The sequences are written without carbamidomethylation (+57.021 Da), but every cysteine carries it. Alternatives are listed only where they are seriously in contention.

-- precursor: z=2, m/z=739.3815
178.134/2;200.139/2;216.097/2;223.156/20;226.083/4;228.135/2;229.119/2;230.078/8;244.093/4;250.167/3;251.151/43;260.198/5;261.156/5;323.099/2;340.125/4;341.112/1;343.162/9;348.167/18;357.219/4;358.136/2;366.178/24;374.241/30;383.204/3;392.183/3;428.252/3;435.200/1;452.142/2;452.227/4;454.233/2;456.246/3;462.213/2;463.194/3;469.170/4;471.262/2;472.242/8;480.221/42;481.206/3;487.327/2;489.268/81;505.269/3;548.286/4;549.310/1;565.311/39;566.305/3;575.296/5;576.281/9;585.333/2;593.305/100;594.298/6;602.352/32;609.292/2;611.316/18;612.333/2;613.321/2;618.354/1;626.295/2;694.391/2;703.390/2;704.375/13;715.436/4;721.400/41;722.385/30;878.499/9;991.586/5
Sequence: ENNELYIDILNK
Confidence: 0.99
Mods: none; Formula: C65H104N16O23; Explained intensity: 16%; Cleavages seen: 9 of 11; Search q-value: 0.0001; Precursor neutral mass: 1476.748 Da
Annotation: y2 = 261.156, y3 = 374.241, y4 = 487.327, y5 = 602.352, y6 = 715.436, y7 = 878.499, y8 = 991.586, b2 = 244.093, b3 = 358.136, b2-H2O = 226.083, b3-H2O = 340.125, b3-NH3 = 341.112, b4-H2O = 469.170, a2 = 216.097

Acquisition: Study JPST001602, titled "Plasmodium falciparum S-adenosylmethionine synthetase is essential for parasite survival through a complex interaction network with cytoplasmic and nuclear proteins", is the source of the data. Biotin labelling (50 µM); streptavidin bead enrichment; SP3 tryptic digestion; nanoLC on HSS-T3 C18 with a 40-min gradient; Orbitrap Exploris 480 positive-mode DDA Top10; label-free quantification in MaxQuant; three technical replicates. Sample conditions: organism: Plasmodium falciparum; strain: NF54; extract: streptavidin pull-down of biotinylated proteins; method: nanoLC-MS/MS Orbitrap Exploris 480 DDA positive mode. The protease used was trypsin. Precursor fragmentation: HCD.